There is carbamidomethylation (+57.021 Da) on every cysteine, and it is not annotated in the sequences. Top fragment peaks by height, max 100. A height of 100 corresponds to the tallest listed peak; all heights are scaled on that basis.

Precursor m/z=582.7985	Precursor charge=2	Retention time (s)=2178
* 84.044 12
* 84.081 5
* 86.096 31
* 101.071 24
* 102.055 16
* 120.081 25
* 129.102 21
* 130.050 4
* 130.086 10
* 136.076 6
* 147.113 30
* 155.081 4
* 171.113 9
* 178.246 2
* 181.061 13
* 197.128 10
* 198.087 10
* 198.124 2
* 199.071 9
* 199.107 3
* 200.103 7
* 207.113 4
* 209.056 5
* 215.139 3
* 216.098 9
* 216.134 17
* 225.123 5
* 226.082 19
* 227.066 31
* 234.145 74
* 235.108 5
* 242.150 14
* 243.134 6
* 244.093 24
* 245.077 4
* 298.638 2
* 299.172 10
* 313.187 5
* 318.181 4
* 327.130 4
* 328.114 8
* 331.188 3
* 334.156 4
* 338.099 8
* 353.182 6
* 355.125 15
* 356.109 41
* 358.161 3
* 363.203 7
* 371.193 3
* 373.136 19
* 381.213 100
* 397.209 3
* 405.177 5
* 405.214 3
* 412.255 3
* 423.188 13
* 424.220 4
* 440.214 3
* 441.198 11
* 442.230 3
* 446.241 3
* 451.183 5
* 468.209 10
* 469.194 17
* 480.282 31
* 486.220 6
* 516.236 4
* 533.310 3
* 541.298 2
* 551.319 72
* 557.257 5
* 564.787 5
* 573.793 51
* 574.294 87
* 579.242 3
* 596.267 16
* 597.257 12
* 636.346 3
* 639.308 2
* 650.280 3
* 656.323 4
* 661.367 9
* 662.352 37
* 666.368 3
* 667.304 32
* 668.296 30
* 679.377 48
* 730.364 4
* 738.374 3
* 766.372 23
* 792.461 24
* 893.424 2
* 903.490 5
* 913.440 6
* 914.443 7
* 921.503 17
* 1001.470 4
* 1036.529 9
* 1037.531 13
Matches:
- QDELQAVFSK, secure, 99%
Formula: C51H81N13O18; Calculated mass: 1163.5823 Da; Precursor mass error: +0.2 ppm; Stretches of unproven order: none
Assignments: 84.044 = immonium E-H2O, 84.081 = immonium K-NH3, 86.096 = immonium L/I, 101.071 = a1, 102.055 = immonium E, 120.081 = immonium F, 129.102 = y1-H2O, 130.086 = y1-NH3, 147.113 = y1, 171.113 = AV internal, 200.103 = QA internal, 207.113 = FS-CO internal, 215.139 = EL-CO internal, 216.098 = a2, 216.134 = y2-H2O, 225.123 = EL-H2O internal, 226.082 = b2-H2O, 227.066 = b2-NH3, 234.145 = y2, 235.108 = FS internal, 242.150 = LQ internal, 243.134 = EL internal, 244.093 = b2, 245.077 = DE internal, 299.172 = QAV internal, 313.187 = LQA internal, 318.181 = AVF internal, 331.188 = y6-H2O++, 353.182 = ELQ-H2O internal, 355.125 = b3-H2O, 356.109 = b3-NH3, 358.161 = DEL internal, 363.203 = y3-H2O, 371.193 = ELQ internal, 373.136 = b3, 381.213 = y3, 405.214 = AVFS internal, 412.255 = LQAV internal, 442.230 = ELQA internal, 446.241 = QAVF internal, 468.209 = b4-H2O, 469.194 = b4-NH3, 480.282 = y4, 486.220 = b4, 533.310 = y5-H2O, 551.319 = y5, 573.793 = prec-H2O++, 596.267 = b5-H2O, 597.257 = b5-NH3, 661.367 = y6-H2O, 662.352 = y6-NH3, 667.304 = b6-H2O, 679.377 = y6, 766.372 = b7-H2O, 792.461 = y7, 903.490 = y8-H2O, 913.440 = b8-H2O, 914.443 = b8-H2O M+1, 921.503 = y8, 1036.529 = y9

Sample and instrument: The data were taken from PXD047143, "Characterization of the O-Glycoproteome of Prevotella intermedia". Material from Prevotella intermedia ATCC 25611 = DSM 20706 was analysed. Experimental condition: strain: ATCC 25611. The proteins had been digested by trypsin. Tandem mass spectra were obtained on Orbitrap Fusion Lumos.